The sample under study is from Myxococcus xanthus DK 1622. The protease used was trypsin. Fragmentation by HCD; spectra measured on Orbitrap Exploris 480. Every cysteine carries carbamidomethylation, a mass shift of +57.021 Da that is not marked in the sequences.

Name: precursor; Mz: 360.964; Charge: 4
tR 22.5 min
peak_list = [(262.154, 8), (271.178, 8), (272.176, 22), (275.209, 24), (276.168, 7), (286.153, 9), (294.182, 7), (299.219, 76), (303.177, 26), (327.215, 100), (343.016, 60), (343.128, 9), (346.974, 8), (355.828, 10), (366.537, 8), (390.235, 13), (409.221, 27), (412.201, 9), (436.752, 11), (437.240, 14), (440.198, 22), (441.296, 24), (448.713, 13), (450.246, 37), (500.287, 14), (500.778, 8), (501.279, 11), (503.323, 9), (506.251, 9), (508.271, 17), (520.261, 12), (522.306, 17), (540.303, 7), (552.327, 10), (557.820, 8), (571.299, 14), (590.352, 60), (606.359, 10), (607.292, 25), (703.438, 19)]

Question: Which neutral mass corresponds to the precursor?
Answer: Mass (neutral) 1439.827 Da, computed as (m/z − 1.00728) × 4.

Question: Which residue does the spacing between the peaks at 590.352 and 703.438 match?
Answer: They sit 113.086 apart, and that matches leucine or isoleucine (L/I) (residue mass 113.084).

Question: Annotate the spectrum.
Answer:
- y2 +KK, 275.209
- y3 +D, 390.235
- y4 +L, 503.323
- y5 +S, 590.352
- y6 +I, 703.438
- y9++ +PQW, 557.820
- b3 +RGI, 327.215
- b5 +PQ, 552.327
- y7-NH3++, 436.752
- y8-H2O++, 500.287
- y8-NH3++, 500.778
- a3, 299.219
- int PQW, 412.201

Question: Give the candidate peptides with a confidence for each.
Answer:
- RGIPQWISLDKK (confidence 99%)